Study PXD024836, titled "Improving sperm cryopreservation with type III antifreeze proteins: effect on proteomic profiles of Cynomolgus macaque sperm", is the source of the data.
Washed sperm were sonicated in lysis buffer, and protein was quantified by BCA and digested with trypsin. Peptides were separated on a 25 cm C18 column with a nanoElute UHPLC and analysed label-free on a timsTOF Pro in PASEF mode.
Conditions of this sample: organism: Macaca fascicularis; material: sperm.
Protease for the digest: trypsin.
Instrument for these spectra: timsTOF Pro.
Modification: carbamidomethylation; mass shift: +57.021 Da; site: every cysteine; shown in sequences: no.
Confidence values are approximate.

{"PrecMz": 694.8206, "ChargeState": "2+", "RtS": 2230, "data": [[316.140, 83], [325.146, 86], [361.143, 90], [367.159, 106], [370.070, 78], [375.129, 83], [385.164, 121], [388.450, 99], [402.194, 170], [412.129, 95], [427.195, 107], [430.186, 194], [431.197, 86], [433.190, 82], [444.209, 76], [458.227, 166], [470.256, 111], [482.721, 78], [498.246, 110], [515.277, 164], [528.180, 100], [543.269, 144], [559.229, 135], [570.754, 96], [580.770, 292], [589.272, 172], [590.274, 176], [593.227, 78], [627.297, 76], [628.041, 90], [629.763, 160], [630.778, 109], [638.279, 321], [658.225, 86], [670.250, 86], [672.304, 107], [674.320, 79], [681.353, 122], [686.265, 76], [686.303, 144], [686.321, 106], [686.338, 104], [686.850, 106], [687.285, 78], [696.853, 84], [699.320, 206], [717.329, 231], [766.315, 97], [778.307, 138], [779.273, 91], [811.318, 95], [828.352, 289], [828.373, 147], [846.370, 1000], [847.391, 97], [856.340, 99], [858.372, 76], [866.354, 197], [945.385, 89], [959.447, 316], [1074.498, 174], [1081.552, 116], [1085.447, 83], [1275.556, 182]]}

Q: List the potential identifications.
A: IDSNIEQMSSHK
Posterior probability: 0.99

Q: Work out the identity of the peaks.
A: {"402.194": "a4", "430.186": "b4", "458.227": "y4", "515.277": "a5", "543.269": "b5", "580.770": "y10²⁺", "589.272": "y5", "629.763": "y11-NH3²⁺", "638.279": "y11²⁺", "672.304": "b6", "686.321": "prec-NH3²⁺", "699.320": "y6-H2O", "717.329": "y6", "828.373": "y7-H2O", "846.370": "y7", "959.447": "y8", "1275.556": "y11"}

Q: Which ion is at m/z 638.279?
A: At m/z 638.279: y11²⁺, corresponding to the last 11 residues (DSNIEQMSSHK), charge 2+.

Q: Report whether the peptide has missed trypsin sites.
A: It has none.

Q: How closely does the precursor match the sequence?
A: Calculated m/z 694.8274 implies an error of -9.7 ppm.

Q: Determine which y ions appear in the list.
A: y4, y5, y6, y7, y8, y10 and y11.